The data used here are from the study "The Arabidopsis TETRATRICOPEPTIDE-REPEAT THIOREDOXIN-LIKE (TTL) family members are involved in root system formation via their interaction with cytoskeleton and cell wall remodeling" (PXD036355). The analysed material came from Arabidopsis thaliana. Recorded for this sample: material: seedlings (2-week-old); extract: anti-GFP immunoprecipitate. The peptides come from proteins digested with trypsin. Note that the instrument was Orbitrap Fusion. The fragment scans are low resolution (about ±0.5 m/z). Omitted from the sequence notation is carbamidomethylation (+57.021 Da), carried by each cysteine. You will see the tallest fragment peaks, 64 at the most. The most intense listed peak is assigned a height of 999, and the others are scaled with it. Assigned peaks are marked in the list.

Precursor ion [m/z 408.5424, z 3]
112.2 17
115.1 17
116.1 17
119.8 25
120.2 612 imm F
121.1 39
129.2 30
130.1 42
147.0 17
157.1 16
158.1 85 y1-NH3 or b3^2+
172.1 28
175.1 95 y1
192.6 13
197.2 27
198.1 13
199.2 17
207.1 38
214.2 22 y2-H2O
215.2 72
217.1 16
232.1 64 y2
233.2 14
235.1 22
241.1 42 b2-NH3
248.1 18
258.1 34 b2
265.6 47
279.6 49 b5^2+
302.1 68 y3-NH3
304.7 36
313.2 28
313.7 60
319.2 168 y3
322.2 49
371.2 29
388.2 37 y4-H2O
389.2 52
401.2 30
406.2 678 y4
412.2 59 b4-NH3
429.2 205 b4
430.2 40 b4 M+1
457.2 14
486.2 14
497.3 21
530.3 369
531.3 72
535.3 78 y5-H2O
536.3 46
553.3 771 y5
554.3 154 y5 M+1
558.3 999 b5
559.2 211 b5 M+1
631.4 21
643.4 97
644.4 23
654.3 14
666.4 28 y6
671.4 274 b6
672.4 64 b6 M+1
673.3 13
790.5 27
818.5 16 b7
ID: TRGNELFSSGR (0.99)
Mods: none; Molecular formula: C50H82N18O18; Cleavages seen: 8 of 10; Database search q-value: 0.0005; Observed mass: 1222.605 Da